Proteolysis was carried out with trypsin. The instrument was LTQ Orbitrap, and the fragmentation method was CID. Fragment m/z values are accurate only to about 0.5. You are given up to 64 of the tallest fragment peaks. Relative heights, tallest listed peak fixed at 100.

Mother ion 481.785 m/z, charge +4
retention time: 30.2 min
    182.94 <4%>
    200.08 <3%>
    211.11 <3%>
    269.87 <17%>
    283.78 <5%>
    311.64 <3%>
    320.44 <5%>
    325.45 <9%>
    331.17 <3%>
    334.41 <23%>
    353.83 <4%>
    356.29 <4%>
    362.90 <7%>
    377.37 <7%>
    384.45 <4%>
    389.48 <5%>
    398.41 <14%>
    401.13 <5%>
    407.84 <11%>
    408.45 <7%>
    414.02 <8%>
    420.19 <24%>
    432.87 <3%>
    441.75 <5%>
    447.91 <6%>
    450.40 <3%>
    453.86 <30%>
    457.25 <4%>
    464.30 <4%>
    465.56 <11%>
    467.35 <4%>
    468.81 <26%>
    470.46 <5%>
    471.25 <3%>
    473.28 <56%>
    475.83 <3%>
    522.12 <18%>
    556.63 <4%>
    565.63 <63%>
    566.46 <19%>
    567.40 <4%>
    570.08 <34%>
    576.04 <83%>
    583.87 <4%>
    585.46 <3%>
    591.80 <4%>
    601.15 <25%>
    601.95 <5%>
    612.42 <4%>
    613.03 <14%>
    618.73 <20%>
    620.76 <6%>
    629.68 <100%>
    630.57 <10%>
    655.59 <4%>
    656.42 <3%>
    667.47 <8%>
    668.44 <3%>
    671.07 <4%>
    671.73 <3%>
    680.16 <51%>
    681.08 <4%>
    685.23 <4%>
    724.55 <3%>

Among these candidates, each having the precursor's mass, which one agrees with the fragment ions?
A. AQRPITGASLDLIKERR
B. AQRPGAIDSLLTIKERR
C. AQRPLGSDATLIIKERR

A

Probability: 99%
Labelled peaks: 200.08 b2, 331.17 y2, 334.41 b6 2+, 356.29 b3, 398.41 b8 2+, 407.84 y6 2+, 420.19 y11 3+, 453.86 y12 3+, 465.56 y7 2+, 522.12 y8 2+, 565.63 y9 2+, 576.04 y15 3+, 601.15 y10 2+, 618.73 y16 3+, 629.68 y11 2+, 667.47 b6, 668.44 b6 isotope, 680.16 y12 2+